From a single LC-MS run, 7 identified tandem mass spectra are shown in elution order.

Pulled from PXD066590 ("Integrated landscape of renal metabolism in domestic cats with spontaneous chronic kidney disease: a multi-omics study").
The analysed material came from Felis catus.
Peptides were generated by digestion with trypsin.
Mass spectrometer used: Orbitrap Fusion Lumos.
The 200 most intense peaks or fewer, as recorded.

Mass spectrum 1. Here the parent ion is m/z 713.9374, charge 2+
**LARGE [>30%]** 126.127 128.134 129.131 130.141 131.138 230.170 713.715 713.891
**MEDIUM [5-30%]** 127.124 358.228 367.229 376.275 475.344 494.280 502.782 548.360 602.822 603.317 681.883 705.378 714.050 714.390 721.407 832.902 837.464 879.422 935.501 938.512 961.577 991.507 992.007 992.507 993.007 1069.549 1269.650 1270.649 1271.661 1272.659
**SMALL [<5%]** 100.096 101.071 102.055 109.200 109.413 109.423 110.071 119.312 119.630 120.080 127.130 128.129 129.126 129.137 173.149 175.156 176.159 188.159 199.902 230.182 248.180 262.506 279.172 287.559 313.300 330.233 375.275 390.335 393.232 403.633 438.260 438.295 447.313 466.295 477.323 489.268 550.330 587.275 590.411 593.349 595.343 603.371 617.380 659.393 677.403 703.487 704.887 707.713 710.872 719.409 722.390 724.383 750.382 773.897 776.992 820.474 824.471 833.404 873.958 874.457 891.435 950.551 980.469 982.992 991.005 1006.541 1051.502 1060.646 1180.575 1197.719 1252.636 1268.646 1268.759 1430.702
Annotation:
- y1 +K[+229.1629], 376.28
- y2 +T, 477.32
- y3 +L, 590.41
- y4 +L, 703.49
- y6 +EE, 961.58
- y7 +V, 1060.65
- b1 +[+229.1629]-H, 367.23
- b2 +V, 466.30
- b3 +E, 595.34
- b4 +E, 724.38
- b5 +L, 837.46
- b6 +L, 950.55
- E immonium, 102.06
- H immonium, 110.07
- whole tag, 230.17
- reporter ion, 126.13
- reporter ion, 127.12
- reporter ion, 127.13
- reporter ion, 128.13
- reporter ion, 128.13
- reporter ion, 129.13
- reporter ion, 129.13
- reporter ion, 129.14
- reporter ion, 130.14
- reporter ion, 131.14
Proposed peptides: {"[+229.1629]-HVEELLTK[+229.1629]": "secure"}
Precursor mass error: +0.4 ppm; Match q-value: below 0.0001; Order not fixed by the main ion series: none

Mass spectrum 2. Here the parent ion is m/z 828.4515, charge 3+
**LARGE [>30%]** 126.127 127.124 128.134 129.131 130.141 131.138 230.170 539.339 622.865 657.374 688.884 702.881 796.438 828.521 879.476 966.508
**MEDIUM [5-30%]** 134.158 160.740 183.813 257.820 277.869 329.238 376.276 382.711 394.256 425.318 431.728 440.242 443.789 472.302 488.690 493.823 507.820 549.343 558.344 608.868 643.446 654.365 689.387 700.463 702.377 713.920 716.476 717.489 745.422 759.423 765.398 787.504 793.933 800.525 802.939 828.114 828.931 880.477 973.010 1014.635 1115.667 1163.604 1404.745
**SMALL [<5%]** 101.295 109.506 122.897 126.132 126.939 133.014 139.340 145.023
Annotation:
- y1 +K[+229.1629], 376.28
- y2 +Y, 539.34
- y3 +D, 654.37
- y5 +PQ, 879.48
- y5^2, 440.24
- y6 +S, 966.51
- b3 +[+229.1629]-AK[+229.1629]E, 787.50
- b3^2, 394.26
- b4^2 +V, 443.79
- b5^2 +G, 472.30
- b6 +A, 1014.64
- b6^2, 507.82
- b7^2 +T, 558.34
- b8^2 +E, 622.87
- b9 +C[+57.0215], 1404.75
- b9^2, 702.88
- b10^2 +I, 759.42
- b11^2 +S, 802.94
- b14^2 +PQD, 973.01
- y4-17, 765.40
- y4-18^2, 382.71
- y5-17^2, 431.73
- b7-18^2, 549.34
- b11-18^2, 793.93
- whole tag, 230.17
- reporter ion, 126.13
- reporter ion, 126.13
- reporter ion, 127.12
- reporter ion, 128.13
- reporter ion, 129.13
- reporter ion, 130.14
- reporter ion, 131.14
- y5+i, 880.48
Proposed peptides: {"[+229.1629]-AK[+229.1629]EVGATEC[+57.0215]ISPQDYK[+229.1629]": "secure"}
Precursor mass error: -0.8 ppm; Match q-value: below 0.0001; Order not fixed by the main ion series: A1-E3, P12-Q13

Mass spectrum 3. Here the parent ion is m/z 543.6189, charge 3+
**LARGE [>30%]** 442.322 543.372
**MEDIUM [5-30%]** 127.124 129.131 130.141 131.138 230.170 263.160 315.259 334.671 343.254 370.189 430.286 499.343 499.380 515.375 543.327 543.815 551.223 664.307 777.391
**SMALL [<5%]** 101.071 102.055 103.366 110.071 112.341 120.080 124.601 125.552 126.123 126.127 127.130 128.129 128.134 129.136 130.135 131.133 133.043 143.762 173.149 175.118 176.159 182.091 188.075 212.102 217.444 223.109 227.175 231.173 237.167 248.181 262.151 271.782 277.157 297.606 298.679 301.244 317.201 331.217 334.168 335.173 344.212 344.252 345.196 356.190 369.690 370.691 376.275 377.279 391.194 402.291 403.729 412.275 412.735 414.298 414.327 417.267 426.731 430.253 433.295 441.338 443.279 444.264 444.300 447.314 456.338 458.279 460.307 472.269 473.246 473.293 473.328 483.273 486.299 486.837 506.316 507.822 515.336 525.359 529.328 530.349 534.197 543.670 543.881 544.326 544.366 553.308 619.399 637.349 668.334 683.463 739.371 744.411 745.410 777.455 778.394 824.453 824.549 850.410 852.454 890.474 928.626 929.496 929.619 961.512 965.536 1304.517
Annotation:
- y1 +R, 175.12
- y2 +S, 262.15
- y3 +E, 391.19
- y4 +C[+57.0215], 551.22
- y5 +L, 664.31
- y6 +L, 777.39
- y7 +L, 890.47
- y8 +A, 961.51
- b2 +[+229.1629]-WH, 553.31
- b2^2, 277.16
- b3 +D, 668.33
- b3^2, 334.67
- b4 +A, 739.37
- b4^2, 370.19
- b5 +L, 852.45
- b5^2, 426.73
- b6 +L, 965.54
- b6^2, 483.27
- y4-17, 534.20
- E immonium, 102.06
- H immonium, 110.07
- C(cam) immonium, 133.04
- whole tag, 230.17
- reporter ion, 126.12
- reporter ion, 126.13
- reporter ion, 127.12
- reporter ion, 127.13
- reporter ion, 128.13
- reporter ion, 128.13
- reporter ion, 129.13
- reporter ion, 129.14
- reporter ion, 130.14
- reporter ion, 130.14
- reporter ion, 131.13
- reporter ion, 131.14
- whole tag+i, 231.17
- b3^2+i, 335.17
- b4^2+i, 370.69
- y6+i, 778.39
Proposed peptides: {"[+229.1629]-WHDALLLC[+57.0215]ESR": "secure"}
Precursor mass error: +0.3 ppm; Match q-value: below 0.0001; Order not fixed by the main ion series: W1-H2

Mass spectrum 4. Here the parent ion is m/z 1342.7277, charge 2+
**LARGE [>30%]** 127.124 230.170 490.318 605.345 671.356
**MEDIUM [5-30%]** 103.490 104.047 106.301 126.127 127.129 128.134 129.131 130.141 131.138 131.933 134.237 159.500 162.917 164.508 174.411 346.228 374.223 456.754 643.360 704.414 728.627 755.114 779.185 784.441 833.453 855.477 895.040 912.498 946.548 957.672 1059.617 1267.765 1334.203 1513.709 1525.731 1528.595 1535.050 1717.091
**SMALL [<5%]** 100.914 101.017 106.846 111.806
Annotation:
- y3 +GGK[+229.1629], 490.32
- b2 +[+229.1629]-GS, 374.22
- b5 +PAE, 671.36
- b6 +L, 784.44
- b7 +A, 855.48
- b8 +G, 912.50
- b13, 1513.71
- a2, 346.23
- a5, 643.36
- parent-17^2, 1334.20
- whole tag, 230.17
- reporter ion, 126.13
- reporter ion, 127.12
- reporter ion, 127.13
- reporter ion, 128.13
- reporter ion, 129.13
- reporter ion, 130.14
- reporter ion, 131.14
Proposed peptides: {"[+229.1629]-GSPAELAGLEDEDIIIEVNGGK[+229.1629]": "probable"}
Precursor mass error: +3.2 ppm; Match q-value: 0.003; Order not fixed by the main ion series: G1-S2, P3-E5, L9-D13, I14-N19, G20-K22

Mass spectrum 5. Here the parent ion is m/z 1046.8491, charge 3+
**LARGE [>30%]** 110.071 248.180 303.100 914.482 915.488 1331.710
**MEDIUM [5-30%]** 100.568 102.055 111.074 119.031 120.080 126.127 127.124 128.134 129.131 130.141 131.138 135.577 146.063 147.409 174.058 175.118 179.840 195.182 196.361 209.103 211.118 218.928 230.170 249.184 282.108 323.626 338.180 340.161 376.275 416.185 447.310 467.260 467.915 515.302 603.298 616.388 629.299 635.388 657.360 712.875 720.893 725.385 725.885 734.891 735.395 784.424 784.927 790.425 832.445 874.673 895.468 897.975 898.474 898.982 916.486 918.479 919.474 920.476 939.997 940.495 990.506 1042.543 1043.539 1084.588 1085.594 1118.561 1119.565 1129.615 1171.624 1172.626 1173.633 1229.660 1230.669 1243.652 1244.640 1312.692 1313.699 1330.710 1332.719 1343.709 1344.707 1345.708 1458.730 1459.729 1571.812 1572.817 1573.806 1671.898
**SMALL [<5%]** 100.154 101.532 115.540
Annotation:
- y1 +K[+229.1629], 376.28
- y2 +A, 447.31
- y4 +TS, 635.39
- y6 +ME, 895.47
- y7 +F, 1042.54
- b3 +[+229.1629]-AVD, 515.30
- b5 +FQ, 790.43
- b6 +E, 919.47
- b7 +A, 990.51
- b8 +Q, 1118.56
- E immonium, 102.06
- F immonium, 120.08
- whole tag, 230.17
- reporter ion, 126.13
- reporter ion, 127.12
- reporter ion, 128.13
- reporter ion, 129.13
- reporter ion, 130.14
- reporter ion, 131.14
- b6+i, 920.48
- y7+i, 1043.54
- b8+i, 1119.57
Proposed peptides: {"[+229.1629]-AVDFQEAQSYADDNSLLFMETSAK[+229.1629]": "probable"}
Precursor mass error: -0.5 ppm; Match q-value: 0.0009; Order not fixed by the main ion series: A1-D3, F4-Q5, S9-L17, M19-E20, T21-S22

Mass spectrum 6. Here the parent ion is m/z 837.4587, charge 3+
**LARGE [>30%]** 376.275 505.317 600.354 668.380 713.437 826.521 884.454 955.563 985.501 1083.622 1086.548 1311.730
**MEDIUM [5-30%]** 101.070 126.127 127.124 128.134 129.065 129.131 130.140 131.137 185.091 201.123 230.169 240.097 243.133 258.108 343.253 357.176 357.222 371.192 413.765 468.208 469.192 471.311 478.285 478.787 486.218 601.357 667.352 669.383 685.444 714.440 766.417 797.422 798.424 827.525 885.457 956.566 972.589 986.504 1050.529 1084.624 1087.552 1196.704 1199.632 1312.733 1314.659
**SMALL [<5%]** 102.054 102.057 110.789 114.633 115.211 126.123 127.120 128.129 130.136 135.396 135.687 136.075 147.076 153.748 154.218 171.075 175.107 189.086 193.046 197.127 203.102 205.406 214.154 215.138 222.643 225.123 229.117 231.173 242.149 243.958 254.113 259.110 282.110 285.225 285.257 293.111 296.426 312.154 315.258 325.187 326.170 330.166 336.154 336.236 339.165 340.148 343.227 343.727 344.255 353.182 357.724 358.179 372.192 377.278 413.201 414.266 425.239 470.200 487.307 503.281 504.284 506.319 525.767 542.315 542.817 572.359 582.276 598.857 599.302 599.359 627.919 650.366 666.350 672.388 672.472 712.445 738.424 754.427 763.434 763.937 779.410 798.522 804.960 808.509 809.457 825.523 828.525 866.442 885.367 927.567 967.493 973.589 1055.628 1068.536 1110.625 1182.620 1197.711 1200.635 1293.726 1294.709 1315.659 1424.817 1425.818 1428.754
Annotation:
- y1 +K[+229.1629], 376.28
- y2 +E, 505.32
- y3 +Y, 668.38
- y4 +E, 797.42
- y5 +S, 884.45
- y6 +T, 985.50
- y7 +T, 1086.55
- y8 +I, 1199.63
- y9 +D, 1314.66
- b1 +[+229.1629]-I, 343.25
- b2 +Q, 471.31
- b3 +E, 600.35
- b4 +I, 713.44
- b5 +I, 826.52
- b6 +E, 955.56
- b7 +Q, 1083.62
- b8 +L, 1196.70
- b9 +D, 1311.73
- b10 +I, 1424.82
- y2-18, 487.31
- y3-18, 650.37
- y4-18, 779.41
- y5-18, 866.44
- y6-18, 967.49
- y7-18, 1068.54
- b5-18, 808.51
- b9-18, 1293.73
- b9-17, 1294.71
- a1, 315.26
- a3, 572.36
- a4, 685.44
- a5, 798.52
- a6, 927.57
- a7, 1055.63
- internal TS-18, 171.08
- internal TT-28, 175.11
- internal TT-18, 185.09
- internal TS, 189.09
- internal IT-18, 197.13
- internal LD-28, 201.12
- internal TT, 203.10
- internal QL-28, 214.15
- internal IT, 215.14
- internal EI-18, 225.12
- internal LD, 229.12
- internal QE-18, 240.10
- internal QL, 242.15
- internal EI, 243.13
- internal QE, 258.11
- internal EY, 293.11
- internal DIT-18, 312.15
- internal DIT, 330.17
- internal QEI-18, 353.18
- internal QLD, 357.18
- internal QEI, 371.19
- internal EQLD, 486.22
- Q immonium, 101.07
- E immonium, 102.05
- Y immonium, 136.08
- whole tag, 230.17
- reporter ion, 126.12
- reporter ion, 126.13
- reporter ion, 127.12
- reporter ion, 127.12
- reporter ion, 128.13
- reporter ion, 128.13
- reporter ion, 129.13
- reporter ion, 130.14
- reporter ion, 130.14
- reporter ion, 131.14
- whole tag+i, 231.17
- internal QE+i, 259.11
- b1+i, 344.26
- internal QLD+i, 358.18
- internal QEI+i, 372.19
- y1+i, 377.28
- y2+i, 506.32
- b3+i, 601.36
- y3+i, 669.38
- b4+i, 714.44
- y4+i, 798.42
- b5+i, 827.53
- b5+2i, 828.53
- y5+i, 885.46
- b6+i, 956.57
- y6+i, 986.50
- b7+i, 1084.62
- y7+i, 1087.55
- b8+i, 1197.71
- y8+i, 1200.64
- b9+i, 1312.73
- y9+i, 1315.66
- b10+i, 1425.82
Proposed peptides: {"[+229.1629]-IQEIIEQLDITTSEYEK[+229.1629]": "secure"}
Precursor mass error: -1.0 ppm; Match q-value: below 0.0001; Order not fixed by the main ion series: none

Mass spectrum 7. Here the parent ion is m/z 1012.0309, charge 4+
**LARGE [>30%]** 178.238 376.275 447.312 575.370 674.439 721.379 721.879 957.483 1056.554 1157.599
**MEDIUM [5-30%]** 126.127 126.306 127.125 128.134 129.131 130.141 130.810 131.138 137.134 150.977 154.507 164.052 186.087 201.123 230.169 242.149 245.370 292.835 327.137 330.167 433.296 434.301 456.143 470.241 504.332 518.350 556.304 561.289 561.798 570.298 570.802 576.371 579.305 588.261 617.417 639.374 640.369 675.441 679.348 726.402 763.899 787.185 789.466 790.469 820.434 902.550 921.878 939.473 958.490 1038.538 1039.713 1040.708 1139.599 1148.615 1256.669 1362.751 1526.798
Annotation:
- y1 +K[+229.1629], 376.28
- y2 +A, 447.31
- y3 +A, 518.35
- y4 +G, 575.37
- y5 +V, 674.44
- y6 +D, 789.47
- y7 +L, 902.55
- y9 +DM, 1148.62
- y11 +TL, 1362.75
- b3 +[+229.1629]-YFV, 639.37
- b4 +S, 726.40
- b7 +SGS, 957.48
- b8 +V, 1056.55
- b9 +T, 1157.60
- b10 +V, 1256.67
- b7-18, 939.47
- b8-18, 1038.54
- b9-18, 1139.60
- internal NA, 186.09
- internal VT, 201.12
- internal QL, 242.15
- internal TLD, 330.17
- whole tag, 230.17
- reporter ion, 126.13
- reporter ion, 127.13
- reporter ion, 128.13
- reporter ion, 129.13
- reporter ion, 130.14
- reporter ion, 131.14
- y4+i, 576.37
- y5+i, 675.44
- y6+i, 790.47
- b7+i, 958.49
Proposed peptides: {"[+229.1629]-YFVSSGSVTVNADSSVQLLAEEAVTLDMLDVGAAK[+229.1629]": "probable"}
Precursor mass error: -1.8 ppm; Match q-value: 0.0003; Order not fixed by the main ion series: Y1-V3, S5-S7, N11-V24, T25-L26, D27-M28